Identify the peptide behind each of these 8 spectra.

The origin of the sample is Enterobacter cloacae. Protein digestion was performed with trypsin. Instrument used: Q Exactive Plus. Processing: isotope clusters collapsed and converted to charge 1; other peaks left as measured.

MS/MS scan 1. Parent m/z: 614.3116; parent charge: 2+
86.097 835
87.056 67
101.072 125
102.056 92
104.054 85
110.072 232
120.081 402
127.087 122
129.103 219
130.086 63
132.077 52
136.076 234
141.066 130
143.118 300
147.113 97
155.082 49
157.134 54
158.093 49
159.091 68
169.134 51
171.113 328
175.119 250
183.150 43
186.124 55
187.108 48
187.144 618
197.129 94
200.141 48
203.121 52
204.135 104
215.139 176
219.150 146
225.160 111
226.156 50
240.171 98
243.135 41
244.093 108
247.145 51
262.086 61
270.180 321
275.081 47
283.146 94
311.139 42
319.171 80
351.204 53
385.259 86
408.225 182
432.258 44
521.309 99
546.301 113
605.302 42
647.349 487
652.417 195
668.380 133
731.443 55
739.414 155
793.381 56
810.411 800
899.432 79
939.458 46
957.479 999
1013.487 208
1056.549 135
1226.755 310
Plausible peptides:
#1 TLNC[+57.0215]AFIGFGK: very strong
Fragment assignments: {"86.097": "imm L/I", "87.056": "imm N", "120.081": "imm F", "129.103": "y1-H2O", "130.086": "y1-NH3", "147.113": "y1", "186.124": "y2-H2O", "187.108": "y2-NH3", "187.144": "a2", "197.129": "b2-H2O", "204.135": "y2", "215.139": "b2", "351.204": "y3", "408.225": "y4", "521.309": "y5", "605.302": "parent-H2O 2+", "668.380": "y6", "739.414": "y7", "1013.487": "y9"}

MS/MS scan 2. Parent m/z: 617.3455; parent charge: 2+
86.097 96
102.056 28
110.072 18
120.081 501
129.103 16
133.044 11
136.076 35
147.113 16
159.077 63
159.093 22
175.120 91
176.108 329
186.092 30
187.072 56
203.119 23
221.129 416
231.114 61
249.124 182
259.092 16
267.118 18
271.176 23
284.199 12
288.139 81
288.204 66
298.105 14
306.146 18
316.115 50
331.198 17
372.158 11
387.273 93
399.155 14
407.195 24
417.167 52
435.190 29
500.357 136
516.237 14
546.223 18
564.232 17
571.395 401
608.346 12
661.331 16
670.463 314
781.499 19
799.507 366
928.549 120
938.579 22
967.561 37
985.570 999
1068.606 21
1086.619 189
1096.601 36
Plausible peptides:
#1 FTGEEVALVLR: very strong
Fragment assignments: {"86.097": "imm L/I", "102.056": "imm E", "120.081": "imm F", "159.077": "internal TG", "175.120": "y1", "187.072": "internal GE", "221.129": "a2", "231.114": "b2-H2O", "249.124": "b2", "259.092": "internal EE", "271.176": "y2-NH3", "284.199": "internal VAL", "288.139": "b3-H2O", "288.204": "y2", "298.105": "internal GEE-H2O", "306.146": "b3", "316.115": "internal GEE", "387.273": "y3", "407.195": "a4", "417.167": "internal TGEE", "435.190": "b4", "500.357": "y4", "546.223": "b5-H2O", "564.232": "b5", "571.395": "y5", "608.346": "parent-H2O 2+", "670.463": "y6", "781.499": "y7-H2O", "799.507": "y7", "928.549": "y8", "967.561": "y9-H2O", "985.570": "y9", "1068.606": "y10-H2O", "1086.619": "y10"}

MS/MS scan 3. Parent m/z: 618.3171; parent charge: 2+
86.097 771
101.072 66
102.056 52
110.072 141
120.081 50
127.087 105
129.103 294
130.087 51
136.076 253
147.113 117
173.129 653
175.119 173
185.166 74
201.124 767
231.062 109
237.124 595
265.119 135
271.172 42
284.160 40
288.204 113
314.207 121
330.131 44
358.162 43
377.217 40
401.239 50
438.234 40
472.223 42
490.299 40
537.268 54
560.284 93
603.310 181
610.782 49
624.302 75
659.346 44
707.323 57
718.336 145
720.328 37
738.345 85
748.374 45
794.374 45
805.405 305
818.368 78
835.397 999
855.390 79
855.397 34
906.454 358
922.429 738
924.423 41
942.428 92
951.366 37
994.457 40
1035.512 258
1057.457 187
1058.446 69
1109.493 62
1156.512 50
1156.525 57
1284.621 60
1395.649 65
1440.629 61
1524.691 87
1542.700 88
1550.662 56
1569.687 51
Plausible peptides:
#1 SLISPNGEQYK: very strong
Fragment assignments: {"86.097": "imm L/I", "101.072": "imm Q", "102.056": "imm E", "129.103": "y1-H2O", "130.087": "y1-NH3", "136.076": "imm Y", "147.113": "y1", "173.129": "a2", "201.124": "b2", "314.207": "b3", "401.239": "b4", "438.234": "y3", "624.302": "y5", "720.328": "y6-H2O", "738.345": "y6", "818.368": "y7-NH3", "835.397": "y7", "922.429": "y8", "1035.512": "y9"}

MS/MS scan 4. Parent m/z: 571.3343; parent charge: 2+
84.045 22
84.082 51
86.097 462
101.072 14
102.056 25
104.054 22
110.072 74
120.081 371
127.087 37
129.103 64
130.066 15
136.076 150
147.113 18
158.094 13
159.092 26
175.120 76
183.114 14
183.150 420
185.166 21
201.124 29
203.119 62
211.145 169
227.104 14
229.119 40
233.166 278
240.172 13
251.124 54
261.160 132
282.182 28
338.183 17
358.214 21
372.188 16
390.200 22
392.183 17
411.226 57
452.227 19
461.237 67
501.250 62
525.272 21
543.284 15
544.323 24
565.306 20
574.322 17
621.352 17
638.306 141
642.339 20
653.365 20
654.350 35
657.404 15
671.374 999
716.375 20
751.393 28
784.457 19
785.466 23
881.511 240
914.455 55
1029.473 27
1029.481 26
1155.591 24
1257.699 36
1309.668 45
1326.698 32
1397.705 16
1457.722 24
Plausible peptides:
#1 LFPIPLAENK: very strong
Fragment assignments: {"84.045": "imm E-H2O", "84.082": "imm K-NH3", "86.097": "imm L/I", "102.056": "imm E", "120.081": "imm F", "129.103": "y1-H2O", "147.113": "y1", "183.150": "internal PI-CO", "211.145": "internal PI", "233.166": "a2", "261.160": "b2", "282.182": "internal PLA", "358.214": "b3", "372.188": "y3-H2O", "390.200": "y3", "411.226": "internal PLAE", "461.237": "y4", "525.272": "internal PLAEN", "574.322": "y5", "653.365": "y6-H2O", "654.350": "y6-NH3", "671.374": "y6", "784.457": "y7", "881.511": "b8"}

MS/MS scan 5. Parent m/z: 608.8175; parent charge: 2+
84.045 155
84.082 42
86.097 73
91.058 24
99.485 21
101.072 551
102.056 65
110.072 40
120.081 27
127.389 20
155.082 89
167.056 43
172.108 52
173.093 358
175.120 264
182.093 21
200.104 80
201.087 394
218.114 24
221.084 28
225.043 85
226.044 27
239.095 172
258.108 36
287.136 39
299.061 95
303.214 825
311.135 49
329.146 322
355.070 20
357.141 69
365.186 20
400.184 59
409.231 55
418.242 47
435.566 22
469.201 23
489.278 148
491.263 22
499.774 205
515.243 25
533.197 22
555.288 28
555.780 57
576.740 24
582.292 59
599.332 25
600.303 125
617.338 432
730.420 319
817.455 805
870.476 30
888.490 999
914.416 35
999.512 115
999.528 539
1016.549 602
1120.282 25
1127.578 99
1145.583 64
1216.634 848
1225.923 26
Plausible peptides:
#1 AEQASLQADKR: very strong
Fragment assignments: {"84.045": "imm E-H2O", "84.082": "imm K-NH3", "86.097": "imm L/I", "101.072": "imm Q", "102.056": "imm E", "172.108": "internal QA-CO", "173.093": "a2", "175.120": "y1", "200.104": "internal QA", "201.087": "b2", "258.108": "internal EQ", "287.136": "internal QAS", "303.214": "y2", "311.135": "b3-H2O", "329.146": "b3", "400.184": "b4", "409.231": "y7 2+", "418.242": "y3", "469.201": "b5-H2O", "489.278": "y4", "499.774": "y9-H2O 2+", "582.292": "b6-H2O", "599.332": "y5-H2O", "600.303": "b6", "617.338": "y5", "730.420": "y6", "817.455": "y7", "870.476": "y8-H2O", "888.490": "y8", "914.416": "b9", "999.528": "y9-NH3", "1016.549": "y9", "1127.578": "y10-H2O", "1145.583": "y10", "1216.634": "parent"}

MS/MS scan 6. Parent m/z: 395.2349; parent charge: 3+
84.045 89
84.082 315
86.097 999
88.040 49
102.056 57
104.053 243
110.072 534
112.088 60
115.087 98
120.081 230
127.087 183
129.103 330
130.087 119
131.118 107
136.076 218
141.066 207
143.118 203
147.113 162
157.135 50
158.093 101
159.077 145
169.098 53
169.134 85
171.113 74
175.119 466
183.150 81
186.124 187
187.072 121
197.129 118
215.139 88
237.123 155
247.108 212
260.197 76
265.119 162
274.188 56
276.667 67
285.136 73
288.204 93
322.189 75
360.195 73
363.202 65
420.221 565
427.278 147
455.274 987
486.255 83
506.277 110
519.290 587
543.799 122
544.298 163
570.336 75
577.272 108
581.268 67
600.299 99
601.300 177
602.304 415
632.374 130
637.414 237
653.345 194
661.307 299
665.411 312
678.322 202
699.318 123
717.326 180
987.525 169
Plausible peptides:
#1 RGVAAPIVGTSR: very strong
Fragment assignments: {"86.097": "imm L/I", "112.088": "imm R-NH3", "158.093": "y1-NH3", "175.119": "y1", "276.667": "b6 2+", "363.202": "y3", "420.221": "y4", "427.278": "a5", "455.274": "b5", "519.290": "y5", "632.374": "y6", "637.414": "a7", "665.411": "b7"}

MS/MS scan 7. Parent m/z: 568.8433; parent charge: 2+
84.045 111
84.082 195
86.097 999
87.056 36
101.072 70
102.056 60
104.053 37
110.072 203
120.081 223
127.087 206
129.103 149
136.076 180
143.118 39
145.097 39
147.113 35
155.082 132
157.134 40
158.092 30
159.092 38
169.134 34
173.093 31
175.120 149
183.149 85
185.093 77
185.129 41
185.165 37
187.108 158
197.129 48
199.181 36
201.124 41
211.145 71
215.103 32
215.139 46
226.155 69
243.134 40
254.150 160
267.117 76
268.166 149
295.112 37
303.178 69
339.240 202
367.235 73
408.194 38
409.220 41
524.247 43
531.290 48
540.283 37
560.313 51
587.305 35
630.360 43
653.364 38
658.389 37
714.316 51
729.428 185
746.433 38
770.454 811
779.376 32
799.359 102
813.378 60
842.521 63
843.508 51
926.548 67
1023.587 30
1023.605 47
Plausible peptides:
#1 LPGVPLLASGGR: very strong
Fragment assignments: {"86.097": "imm L/I", "158.092": "y1-NH3", "175.120": "y1", "183.149": "a2", "211.145": "b2", "254.150": "internal PGV", "268.166": "b3", "339.240": "a4", "367.235": "b4", "560.313": "y6", "770.454": "y8", "926.548": "y10", "1023.587": "y11"}

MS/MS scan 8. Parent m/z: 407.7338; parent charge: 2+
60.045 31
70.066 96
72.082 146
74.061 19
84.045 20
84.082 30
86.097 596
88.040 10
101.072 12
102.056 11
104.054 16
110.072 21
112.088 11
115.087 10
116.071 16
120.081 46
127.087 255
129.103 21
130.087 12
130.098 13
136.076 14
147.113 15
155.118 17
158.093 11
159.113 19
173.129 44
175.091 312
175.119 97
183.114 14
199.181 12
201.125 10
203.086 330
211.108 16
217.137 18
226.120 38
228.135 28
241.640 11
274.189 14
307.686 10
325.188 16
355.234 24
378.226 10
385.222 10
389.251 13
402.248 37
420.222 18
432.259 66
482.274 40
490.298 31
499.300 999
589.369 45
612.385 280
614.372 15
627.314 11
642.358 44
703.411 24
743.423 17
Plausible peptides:
#1 AMLPQVR: very strong
Fragment assignments: {"70.066": "imm P", "72.082": "imm V", "84.045": "imm Q-NH3", "86.097": "imm L/I", "101.072": "imm Q", "104.054": "imm M", "112.088": "imm R-NH3", "158.093": "y1-NH3", "175.091": "a2", "175.119": "y1", "203.086": "b2", "226.120": "internal PQ", "228.135": "internal QV", "241.640": "y4-NH3 2+", "274.189": "y2", "325.188": "internal PQV", "385.222": "y3-NH3", "402.248": "y3", "482.274": "y4-NH3", "499.300": "y4", "612.385": "y5", "743.423": "y6"}